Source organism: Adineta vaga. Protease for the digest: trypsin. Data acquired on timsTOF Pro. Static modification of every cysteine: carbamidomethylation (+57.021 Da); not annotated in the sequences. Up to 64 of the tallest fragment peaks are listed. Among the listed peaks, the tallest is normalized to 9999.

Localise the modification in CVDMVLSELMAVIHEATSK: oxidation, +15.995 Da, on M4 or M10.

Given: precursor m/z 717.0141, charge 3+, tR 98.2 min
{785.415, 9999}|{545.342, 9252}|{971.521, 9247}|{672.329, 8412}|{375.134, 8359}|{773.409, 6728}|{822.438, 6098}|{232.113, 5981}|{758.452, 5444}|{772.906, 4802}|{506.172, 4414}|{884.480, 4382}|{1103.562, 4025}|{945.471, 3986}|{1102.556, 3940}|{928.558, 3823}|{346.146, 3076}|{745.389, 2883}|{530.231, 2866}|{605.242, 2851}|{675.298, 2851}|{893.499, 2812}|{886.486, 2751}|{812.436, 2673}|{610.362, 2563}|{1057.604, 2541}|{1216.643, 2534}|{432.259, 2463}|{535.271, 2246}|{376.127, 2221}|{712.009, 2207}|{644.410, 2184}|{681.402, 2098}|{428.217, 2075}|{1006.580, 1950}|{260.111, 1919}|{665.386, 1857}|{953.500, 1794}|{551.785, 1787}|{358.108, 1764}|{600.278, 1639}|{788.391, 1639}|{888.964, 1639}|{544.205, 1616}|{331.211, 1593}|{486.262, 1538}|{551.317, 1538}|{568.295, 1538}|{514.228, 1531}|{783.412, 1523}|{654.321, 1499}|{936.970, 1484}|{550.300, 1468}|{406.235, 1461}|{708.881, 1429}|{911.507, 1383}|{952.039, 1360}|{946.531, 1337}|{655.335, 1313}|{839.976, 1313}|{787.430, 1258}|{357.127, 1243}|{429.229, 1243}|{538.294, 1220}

The modification sits at M10, so the peptide is CVDMVLSELM(ox)AVIHEATSK. Checked against b(4) at 506.172, y(14)²⁺ at 772.906 and y(15)²⁺ at 822.438: M10 fits, no fit for M4.

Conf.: very high
Peak annotations: 785.415 = y(7), 672.329 = y(6), 375.134 = b(3), 773.409 = y(14)²⁺ isotope, 822.438 = y(15)²⁺, 232.113 = a(2), 772.906 = y(14)²⁺, 506.172 = b(4), 884.480 = y(8), 1103.562 = y(10) isotope, 945.471 = y(17)²⁺, 1102.556 = y(10), 346.146 = int. VDM, 605.242 = b(5), 535.271 = y(5), 260.111 = b(2), 551.785 = y(10)²⁺, 654.321 = y(6)-H2O, 936.970 = y(17)-NH3²⁺, 406.235 = y(4), 357.127 = b(3)-H2O